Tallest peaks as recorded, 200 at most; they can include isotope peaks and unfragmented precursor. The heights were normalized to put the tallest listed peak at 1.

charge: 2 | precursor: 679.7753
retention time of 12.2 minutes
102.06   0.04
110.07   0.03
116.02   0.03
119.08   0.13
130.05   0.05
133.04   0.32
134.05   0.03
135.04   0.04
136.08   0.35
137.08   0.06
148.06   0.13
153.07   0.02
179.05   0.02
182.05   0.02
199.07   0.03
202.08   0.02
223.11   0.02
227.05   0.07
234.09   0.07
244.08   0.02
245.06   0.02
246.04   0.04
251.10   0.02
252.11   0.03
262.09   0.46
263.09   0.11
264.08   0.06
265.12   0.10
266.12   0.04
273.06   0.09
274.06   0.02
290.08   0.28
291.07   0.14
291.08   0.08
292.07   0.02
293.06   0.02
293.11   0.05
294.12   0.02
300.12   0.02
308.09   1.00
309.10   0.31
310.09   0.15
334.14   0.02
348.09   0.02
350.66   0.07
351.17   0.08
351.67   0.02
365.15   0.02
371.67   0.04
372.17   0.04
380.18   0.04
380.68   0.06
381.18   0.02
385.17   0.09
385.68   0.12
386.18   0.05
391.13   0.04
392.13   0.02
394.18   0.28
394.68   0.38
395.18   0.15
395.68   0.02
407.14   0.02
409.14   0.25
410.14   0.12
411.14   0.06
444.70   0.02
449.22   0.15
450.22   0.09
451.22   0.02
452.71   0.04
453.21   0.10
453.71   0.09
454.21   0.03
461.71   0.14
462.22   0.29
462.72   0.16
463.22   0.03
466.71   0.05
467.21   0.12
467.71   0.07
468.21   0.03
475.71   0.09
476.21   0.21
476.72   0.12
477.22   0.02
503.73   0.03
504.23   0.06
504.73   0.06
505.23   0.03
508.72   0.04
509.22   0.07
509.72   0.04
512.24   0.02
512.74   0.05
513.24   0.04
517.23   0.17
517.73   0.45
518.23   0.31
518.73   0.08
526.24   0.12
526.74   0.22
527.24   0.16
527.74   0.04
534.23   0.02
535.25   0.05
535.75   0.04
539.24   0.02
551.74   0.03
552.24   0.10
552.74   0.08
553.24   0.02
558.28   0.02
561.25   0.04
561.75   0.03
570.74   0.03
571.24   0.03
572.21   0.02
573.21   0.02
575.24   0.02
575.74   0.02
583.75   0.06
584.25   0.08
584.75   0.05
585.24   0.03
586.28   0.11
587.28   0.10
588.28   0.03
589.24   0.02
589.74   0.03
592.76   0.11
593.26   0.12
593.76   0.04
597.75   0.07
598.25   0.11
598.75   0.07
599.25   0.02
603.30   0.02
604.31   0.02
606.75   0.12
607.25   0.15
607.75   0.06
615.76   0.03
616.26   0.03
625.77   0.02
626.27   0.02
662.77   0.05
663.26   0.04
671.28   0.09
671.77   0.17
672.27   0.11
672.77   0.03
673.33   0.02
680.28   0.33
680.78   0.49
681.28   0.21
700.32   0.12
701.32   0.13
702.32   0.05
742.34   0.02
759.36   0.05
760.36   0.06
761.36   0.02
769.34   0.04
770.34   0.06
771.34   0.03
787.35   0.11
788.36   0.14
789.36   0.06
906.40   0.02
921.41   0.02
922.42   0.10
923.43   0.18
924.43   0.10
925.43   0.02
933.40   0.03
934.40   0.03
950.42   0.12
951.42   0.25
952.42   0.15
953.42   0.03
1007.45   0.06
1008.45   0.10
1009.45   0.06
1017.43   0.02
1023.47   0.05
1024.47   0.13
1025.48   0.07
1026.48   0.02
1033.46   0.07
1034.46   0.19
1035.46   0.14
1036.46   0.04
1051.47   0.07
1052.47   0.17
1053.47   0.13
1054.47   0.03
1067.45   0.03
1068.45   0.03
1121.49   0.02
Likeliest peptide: YERHNSYTC[+57.0215]E (firm, 99%)
Modifications: carbamidomethylation on C9 | Molecular formula: C56H79N17O21S | Theoretical neutral mass: 1357.5357 Da | Backbone bonds with an ion: 9 of 9 | Observed mass: 1357.536 Da
Ions assigned: y2 (308.09), Imm-Y (136.08), Imm-C(cam) (133.04), y2 isotope (309.10), b6++ (394.18), y2-H2O (290.08), y3 (409.14), b8-H2O++ (517.23), b3 (449.22), y1 (148.06), y3 isotope (410.14), b7 (950.42), b5 (700.32), b8++ (526.24), b4 (586.28), b6 (787.35), y9++ (598.25), a7 (922.42), a2 (265.12), b3 isotope (450.22), b7++ (475.71), b6-H2O++ (385.17), y2-H2O isotope (291.08), b8-H2O (1033.46), y9++ isotope (598.75), b8 (1051.47), b5++ (350.66), Imm-Y isotope (137.08), b7-H2O++ (466.71), b2 (293.11), a8 (1023.47), y1-H2O (130.05), a6 (759.36), b6-H2O (769.34), y3-H2O (391.13), Imm-E (102.06), a2 isotope (266.12), Imm-C(cam) isotope (134.05), Imm-H (110.07), y9-NH3++ (589.74), y9-H2O++ (589.24), y4 (572.21), b3 2nd isotope (451.22), y9++ 2nd isotope (599.25), a4 (558.28), y3-H2O isotope (392.13), int. NSY (365.15), b2 isotope (294.12)

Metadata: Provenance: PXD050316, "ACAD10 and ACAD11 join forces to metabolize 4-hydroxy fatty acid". The biological material was derived from Homo sapiens. The study examines how ACAD10 and ACAD11 metabolize 4-hydroxy fatty acids and how ACAD10 is internally cleaved during maturation. This dataset contains proteomic analysis of HA-tagged ACAD10 pulled down from HepG2 cells, used to map the internal cleavage site of ACAD10 by searching with trypsin or GluC (semi-specific) digestion settings. enzyme=Glu-C. Mass spectrometer Orbitrap Fusion Lumos, fragmentation HCD.